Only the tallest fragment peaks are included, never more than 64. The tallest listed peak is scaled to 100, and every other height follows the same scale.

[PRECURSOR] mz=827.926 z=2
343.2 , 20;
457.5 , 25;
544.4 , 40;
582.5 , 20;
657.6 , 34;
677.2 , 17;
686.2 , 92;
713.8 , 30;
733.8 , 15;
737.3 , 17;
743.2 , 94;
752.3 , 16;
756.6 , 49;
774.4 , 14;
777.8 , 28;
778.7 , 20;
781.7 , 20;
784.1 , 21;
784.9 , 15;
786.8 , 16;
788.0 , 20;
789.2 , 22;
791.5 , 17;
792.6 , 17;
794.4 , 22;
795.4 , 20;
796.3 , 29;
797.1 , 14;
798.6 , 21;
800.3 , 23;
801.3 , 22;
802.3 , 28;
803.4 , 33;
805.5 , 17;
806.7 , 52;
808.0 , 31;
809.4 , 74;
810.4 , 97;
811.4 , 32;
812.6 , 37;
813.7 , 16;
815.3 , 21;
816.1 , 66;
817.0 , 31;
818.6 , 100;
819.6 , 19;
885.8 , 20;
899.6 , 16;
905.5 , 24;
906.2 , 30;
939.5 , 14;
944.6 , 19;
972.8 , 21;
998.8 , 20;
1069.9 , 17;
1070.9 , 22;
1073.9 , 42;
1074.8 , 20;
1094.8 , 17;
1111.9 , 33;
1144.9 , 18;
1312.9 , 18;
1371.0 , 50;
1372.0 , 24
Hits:
1) AVNPEATSEVLSNPAR 99%
Elemental formula: C69H115N21O26 | Monoisotopic mass: 1653.8322 Da | Precursor neutral mass: 1653.837 Da
Annotated peaks: precursor-H2O^2 = 818.6; y14^2 = 743.2; y13^2 = 686.2; y13 = 1371.0; y7 = 756.6; y10 = 1073.9; y5 = 544.4; y6 = 657.6; b11 = 1111.9; y4 = 457.5; y13 iso1 = 1372.0; y9 = 972.8; b10 = 998.8; y10 iso1 = 1074.8; y8 = 885.8; b6 = 582.5; y3 = 343.2; y11 = 1144.9; b13 = 1312.9; b11-NH3 = 1094.8; b9 = 899.6

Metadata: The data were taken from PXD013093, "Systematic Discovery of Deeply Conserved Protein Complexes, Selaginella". Organism(s): Selaginella moellendorffii. Digestion was done with trypsin. Measured on Orbitrap Fusion Lumos. Expect fragment mass errors of up to 0.5 m/z.